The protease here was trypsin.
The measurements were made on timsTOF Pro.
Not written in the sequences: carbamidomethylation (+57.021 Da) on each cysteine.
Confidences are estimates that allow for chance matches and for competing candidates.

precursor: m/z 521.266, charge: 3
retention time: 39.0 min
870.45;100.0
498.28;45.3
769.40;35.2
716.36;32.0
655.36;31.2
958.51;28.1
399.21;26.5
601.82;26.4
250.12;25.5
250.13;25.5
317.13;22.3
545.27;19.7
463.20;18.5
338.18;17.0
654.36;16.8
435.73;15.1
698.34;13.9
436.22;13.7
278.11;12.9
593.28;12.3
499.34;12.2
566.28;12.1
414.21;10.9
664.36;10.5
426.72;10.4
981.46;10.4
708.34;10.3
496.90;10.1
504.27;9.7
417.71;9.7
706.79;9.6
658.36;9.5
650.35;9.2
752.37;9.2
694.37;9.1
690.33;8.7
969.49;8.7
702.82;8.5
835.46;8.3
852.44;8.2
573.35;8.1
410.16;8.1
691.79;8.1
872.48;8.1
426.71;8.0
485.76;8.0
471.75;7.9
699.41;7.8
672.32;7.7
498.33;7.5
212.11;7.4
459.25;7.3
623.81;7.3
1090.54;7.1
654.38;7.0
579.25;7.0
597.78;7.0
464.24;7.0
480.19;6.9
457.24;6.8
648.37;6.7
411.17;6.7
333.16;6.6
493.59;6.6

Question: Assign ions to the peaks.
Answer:
- y3, 399.21
- y4, 498.28
- y6, 654.36
- y7, 769.40
- y8, 870.45
- y8^2+, 435.73
- y11^2+, 623.81
- b5, 593.28
- y7-NH3, 752.37
- y8-H2O, 852.44
- y8-H2O^2+, 426.72
- AMN internal, 317.13

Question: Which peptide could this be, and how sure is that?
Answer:
- LAMNYVTN[Deamidated]GVVSHR | 95%

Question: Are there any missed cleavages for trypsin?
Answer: The peptide contains none.

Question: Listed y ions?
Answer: y3, y4, y6, y7, y8 and y11.